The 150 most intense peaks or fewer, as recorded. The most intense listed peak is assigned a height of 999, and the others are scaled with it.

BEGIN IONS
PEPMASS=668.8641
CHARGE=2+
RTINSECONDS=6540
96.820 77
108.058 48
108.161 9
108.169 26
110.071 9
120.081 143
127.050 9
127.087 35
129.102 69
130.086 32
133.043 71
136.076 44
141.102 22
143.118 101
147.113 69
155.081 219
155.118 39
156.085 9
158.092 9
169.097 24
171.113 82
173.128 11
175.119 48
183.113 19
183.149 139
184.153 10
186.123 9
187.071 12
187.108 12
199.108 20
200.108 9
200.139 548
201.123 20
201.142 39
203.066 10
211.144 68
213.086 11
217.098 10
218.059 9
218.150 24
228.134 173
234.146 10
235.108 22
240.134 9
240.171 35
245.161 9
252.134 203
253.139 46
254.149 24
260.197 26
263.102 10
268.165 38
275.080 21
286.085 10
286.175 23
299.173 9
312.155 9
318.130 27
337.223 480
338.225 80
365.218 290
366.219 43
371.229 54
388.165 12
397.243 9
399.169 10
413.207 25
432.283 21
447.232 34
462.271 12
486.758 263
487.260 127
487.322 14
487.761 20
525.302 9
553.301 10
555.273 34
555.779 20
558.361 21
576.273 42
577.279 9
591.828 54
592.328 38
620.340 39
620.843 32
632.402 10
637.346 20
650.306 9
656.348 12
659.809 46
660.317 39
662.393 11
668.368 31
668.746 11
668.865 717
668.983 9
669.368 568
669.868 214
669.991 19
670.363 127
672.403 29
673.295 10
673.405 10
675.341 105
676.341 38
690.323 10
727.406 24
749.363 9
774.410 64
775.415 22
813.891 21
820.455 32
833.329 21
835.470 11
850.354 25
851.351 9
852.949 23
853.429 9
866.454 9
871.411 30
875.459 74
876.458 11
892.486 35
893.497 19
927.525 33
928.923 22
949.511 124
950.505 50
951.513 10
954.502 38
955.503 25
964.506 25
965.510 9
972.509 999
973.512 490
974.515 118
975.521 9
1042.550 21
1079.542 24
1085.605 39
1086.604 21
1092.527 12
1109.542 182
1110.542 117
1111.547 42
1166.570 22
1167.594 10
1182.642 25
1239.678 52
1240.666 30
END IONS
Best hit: PGPLPTVVEQSGR 99%
Modified residues: none
Molecular formula: C58H97N17O19
Calculated monoisotopic mass: 1335.7147 Da
Bonds covered: 10 of 12
Specificity: one end was not made by the enzyme
Labelled peaks:
- 175.12: y1
- 447.23: y4
- 576.27: y5
- 675.34: y6
- 774.41: y7
- 875.46: y8
- 972.51: y9
- 486.76: y9^2
- 1085.61: y10
- 1182.64: y11
- 591.83: y11^2
- 1239.68: y12
- 620.34: y12^2
- 155.08: b2
- 252.13: b3
- 365.22: b4
- 462.27: b5
- 662.39: b7
- 158.09: y1-NH3
- 954.50: y9-H2O
- 127.09: a2
- 337.22: a4
- 668.87: precursor^2
- 171.11: PT-CO internal
- 173.13: TV-CO internal
- 183.11: TV-H2O internal
- 183.15: PL-CO internal
- 199.11: PT internal
- 201.12: TV internal
- 211.14: PL internal
- 268.17: GPL internal
- 397.24: PTVV internal
- 156.09: b2 isotope
- 184.15: PL-CO internal isotope
- 253.14: b3 isotope
- 338.23: a4 isotope
- 366.22: b4 isotope
- 487.26: y9^2 isotope
- 487.76: y9^2 2nd isotope
- 577.28: y5 isotope
- 592.33: y11^2 isotope
- 620.84: y12^2 isotope
- 669.37: precursor^2 isotope
- 669.87: precursor^2 2nd isotope
- 676.34: y6 isotope
- 775.42: y7 isotope
- 876.46: y8 isotope
- 955.50: y9-H2O isotope
- 973.51: y9 isotope
- 974.52: y9 2nd isotope
- 975.52: y9 3rd isotope
- 1086.60: y10 isotope

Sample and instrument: Recorded for this sample: organism: Synechococcus; treatment: cyanophage infection. Protease: trypsin. These are HCD spectra acquired on Q Exactive.